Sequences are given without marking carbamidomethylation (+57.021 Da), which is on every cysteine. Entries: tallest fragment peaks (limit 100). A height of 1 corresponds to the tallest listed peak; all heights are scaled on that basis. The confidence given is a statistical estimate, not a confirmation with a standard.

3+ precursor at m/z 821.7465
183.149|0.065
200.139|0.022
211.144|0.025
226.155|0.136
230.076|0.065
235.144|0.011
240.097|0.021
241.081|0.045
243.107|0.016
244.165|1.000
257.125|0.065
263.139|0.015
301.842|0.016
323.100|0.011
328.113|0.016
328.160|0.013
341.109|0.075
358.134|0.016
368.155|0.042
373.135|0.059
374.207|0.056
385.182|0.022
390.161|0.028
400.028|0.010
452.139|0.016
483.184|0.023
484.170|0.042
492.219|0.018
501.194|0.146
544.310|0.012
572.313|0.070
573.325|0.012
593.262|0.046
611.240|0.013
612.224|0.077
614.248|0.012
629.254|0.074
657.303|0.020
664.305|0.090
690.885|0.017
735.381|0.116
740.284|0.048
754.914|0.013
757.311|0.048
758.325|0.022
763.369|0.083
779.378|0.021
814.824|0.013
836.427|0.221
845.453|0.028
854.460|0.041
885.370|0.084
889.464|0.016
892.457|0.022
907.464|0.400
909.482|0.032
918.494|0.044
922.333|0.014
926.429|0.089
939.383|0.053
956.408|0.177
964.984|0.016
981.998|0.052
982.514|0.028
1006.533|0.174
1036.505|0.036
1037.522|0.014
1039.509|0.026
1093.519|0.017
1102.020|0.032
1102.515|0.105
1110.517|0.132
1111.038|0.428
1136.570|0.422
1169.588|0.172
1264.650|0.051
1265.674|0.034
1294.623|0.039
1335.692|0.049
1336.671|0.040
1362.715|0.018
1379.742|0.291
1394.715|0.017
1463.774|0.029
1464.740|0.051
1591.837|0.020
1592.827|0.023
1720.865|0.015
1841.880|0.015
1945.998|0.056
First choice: [Acetyl]-TDNQQQQAKPIYVATYGRDPK
Estimated confidence: high, 99%
Other possibilities: none
Elemental formula: C107H167N31O36 | Theoretical neutral mass: 2462.2190 Da | Precursor error: -0.5 ppm | Matched intensity: 63% | Bond coverage: 14 of 20 | From protein: Uncharacterized protein (SMACR_08229, A0A8S8ZHP3) | Protein positions: 2-22 | Precursor neutral mass: 2462.218 Da | Residues the ladder does not order: T1-N3, P10-I11, G17-D19, P20-K21
Interpreted peaks: int(PI-CO) at 183.149, int(AK) at 200.139, int(PI) at 211.144, y2-H2O at 226.155, int(DN) at 230.076, int(YV-CO) at 235.144, b2-H2O at 241.081, int(NQ) at 243.107, y2 at 244.165, int(QQ) at 257.125, int(YV) at 263.139, int(QQA) at 328.160, int(DNQ) at 358.134, b3 at 373.135, int(PIY) at 374.207, int(QQQ) at 385.182, b4-H2O at 483.184, b4-NH3 at 484.170, int(YGRD) at 492.219, b4 at 501.194, int(PIYVA) at 544.310, y5 at 572.313, b5-H2O at 611.240, b5-NH3 at 612.224, b5 at 629.254, y6 at 735.381, b6-NH3 at 740.284, b6 at 757.311, y7 at 836.427, y15-NH3 2+ at 845.453, b7 at 885.370, y8-H2O at 889.464, y8 at 907.464, y16-NH3 2+ at 909.482, b8-NH3 at 939.383, b8 at 956.408, y9 at 1006.533, b19-NH3 2+ at 1102.020, y10 at 1169.588, b11 at 1294.623, y12-NH3 at 1362.715, y12 at 1379.742, y17-NH3 at 1945.998

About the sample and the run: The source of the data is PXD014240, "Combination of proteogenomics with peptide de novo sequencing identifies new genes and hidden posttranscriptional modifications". Derived from Sordaria macrospora. Sample details: strain: R19027 (wild type); genotype: wild type; genome: PRJNA391581; material: mycelium; time: 7 days; medium: BMM liquid medium; method: trypsin digestion, pH 8. Digestion: trypsin.